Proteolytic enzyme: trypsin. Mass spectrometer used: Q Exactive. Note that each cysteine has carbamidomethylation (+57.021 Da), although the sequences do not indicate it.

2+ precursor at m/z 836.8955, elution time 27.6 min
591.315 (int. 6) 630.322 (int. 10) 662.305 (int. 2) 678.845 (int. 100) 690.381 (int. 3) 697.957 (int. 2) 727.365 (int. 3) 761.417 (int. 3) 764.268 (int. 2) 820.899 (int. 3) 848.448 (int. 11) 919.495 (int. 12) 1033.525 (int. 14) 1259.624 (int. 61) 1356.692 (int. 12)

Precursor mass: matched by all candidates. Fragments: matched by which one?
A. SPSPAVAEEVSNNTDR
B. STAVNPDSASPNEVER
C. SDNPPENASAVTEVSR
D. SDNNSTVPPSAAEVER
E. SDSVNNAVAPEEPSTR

Option C. Matched b and y ions per candidate: 0 for A, 0 for B, 10 for C, 2 for D and 0 for E.

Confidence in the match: 0.99
Ion assignments: y5 = 591.315, y6 = 690.381, y7 = 761.417, y8 = 848.448, y9 = 919.495, y10 = 1033.525, y12 = 1259.624, y12++ = 630.322, y13 = 1356.692, y13++ = 678.845